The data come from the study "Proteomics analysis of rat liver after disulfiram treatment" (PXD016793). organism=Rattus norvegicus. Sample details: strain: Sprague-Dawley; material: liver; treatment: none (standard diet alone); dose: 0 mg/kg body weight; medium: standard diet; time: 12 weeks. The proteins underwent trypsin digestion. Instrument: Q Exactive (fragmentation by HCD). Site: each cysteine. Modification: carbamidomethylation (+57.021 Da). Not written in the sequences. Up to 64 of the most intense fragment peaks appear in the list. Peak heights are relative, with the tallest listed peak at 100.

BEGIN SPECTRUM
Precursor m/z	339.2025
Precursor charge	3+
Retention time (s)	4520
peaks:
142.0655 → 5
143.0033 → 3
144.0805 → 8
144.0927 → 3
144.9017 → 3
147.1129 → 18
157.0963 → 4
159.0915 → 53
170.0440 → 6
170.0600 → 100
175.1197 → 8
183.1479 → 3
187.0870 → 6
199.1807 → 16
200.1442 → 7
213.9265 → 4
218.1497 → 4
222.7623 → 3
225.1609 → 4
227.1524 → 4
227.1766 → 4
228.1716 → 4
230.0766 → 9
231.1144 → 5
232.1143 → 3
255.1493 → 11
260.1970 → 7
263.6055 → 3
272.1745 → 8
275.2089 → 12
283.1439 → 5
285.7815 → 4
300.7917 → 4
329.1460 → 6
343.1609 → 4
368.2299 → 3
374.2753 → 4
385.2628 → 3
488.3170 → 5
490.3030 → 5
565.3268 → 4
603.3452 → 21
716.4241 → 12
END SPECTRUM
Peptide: WLLDNVKK - 99%
Modifications: none | Precursor error: -0.5 ppm | Intensity explained: 36% | Backbone bonds with an ion: 6 of 7 | Species: Rattus norvegicus | Observed mass: 1014.586 Da | Residues the ladder does not order: W1-L2
Matched peaks: 147.1129 y1; 159.0915 W immonium; 272.1745 a2; 275.2089 y2; 329.1460 internal-DNV; 343.1609 internal-LDN; 374.2753 y3; 385.2628 a3; 488.3170 y4; 603.3452 y5; 716.4241 y6